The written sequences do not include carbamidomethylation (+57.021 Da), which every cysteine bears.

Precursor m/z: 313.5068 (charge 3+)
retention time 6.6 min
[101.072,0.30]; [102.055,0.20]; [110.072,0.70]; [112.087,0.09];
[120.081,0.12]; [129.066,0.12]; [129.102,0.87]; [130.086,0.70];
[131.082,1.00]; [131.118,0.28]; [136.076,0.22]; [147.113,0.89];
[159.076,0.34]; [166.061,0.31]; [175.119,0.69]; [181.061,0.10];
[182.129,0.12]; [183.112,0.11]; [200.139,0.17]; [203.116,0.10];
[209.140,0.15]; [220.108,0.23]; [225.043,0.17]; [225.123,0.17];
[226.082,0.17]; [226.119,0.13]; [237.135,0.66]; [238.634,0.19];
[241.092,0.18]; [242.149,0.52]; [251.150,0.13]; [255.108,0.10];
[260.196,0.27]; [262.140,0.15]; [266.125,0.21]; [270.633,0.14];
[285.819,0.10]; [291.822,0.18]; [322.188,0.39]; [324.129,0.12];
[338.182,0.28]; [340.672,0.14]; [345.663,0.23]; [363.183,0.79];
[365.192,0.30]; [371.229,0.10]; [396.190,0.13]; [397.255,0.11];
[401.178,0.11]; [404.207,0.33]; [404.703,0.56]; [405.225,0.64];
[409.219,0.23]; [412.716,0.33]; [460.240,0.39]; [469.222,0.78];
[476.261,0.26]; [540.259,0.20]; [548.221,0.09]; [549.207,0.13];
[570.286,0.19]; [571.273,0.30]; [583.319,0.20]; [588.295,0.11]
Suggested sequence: IQNGEHLK
Match probability: 0.98
Alternatives: none close
Elemental formula: C40H67N13O13; Theoretical neutral mass: 937.4981 Da; Matched intensity: 35%; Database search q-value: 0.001
Identified fragments: y1+ = 147.113, y1-H2O+ = 129.102, immonium H = 110.072, y1-NH3+ = 130.086, y7-NH3++ = 404.703, b2+ = 242.149, y7-H2O++ = 404.207, immonium Q = 101.072, b3-H2O+ = 338.182, y2+ = 260.196, y5+ = 583.319, immonium E = 102.055, b2-NH3+ = 225.123, y6-NH3++ = 340.672, b4-NH3+ = 396.190, GEH internal = 324.129, y3+ = 397.255

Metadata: Taxon: Marchantia polymorpha. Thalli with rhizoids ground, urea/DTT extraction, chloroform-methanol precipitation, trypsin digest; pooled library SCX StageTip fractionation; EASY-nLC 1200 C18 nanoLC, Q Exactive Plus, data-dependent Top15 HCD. Conditions of this sample: run type: fraction series; material: thallus with rhizoids; pooled conditions: Tak-1, Tak-2, Mpfer-1, Mpmri-1; extract: strong cation exchange fractionation; fraction: SCX fraction 7. Enzyme used for proteolysis: trypsin. These are HCD spectra acquired on Q Exactive Plus.